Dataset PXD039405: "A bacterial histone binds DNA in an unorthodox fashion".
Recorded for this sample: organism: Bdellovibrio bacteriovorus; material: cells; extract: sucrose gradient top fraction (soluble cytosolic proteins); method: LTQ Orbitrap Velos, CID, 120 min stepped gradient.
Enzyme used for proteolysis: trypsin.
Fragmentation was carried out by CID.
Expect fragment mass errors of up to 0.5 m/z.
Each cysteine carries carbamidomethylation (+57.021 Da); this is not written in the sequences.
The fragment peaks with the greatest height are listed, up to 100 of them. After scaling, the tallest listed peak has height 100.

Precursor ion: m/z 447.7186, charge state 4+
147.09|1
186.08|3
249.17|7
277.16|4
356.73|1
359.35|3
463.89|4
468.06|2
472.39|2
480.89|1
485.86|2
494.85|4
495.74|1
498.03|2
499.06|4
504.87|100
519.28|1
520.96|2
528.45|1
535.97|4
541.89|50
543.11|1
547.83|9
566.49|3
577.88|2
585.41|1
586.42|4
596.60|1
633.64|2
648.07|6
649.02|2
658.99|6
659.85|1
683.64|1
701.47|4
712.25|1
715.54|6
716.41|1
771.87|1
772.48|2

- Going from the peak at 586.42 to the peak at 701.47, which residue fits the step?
  For a gap of 115.05, the match is aspartate (D), with residue mass 115.03.

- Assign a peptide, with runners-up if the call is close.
  #1 FEGCYHGHVDNLLVK (99%)

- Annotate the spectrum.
  y13^3	504.87
y14^3	547.83
a2	249.17
b12^2	715.54
y11^2	648.07
b11^2	658.99
y5	586.42
y6	701.47
b2	277.16
b8^2	494.85
y10^2	566.49
y3	359.35
y9^2	498.03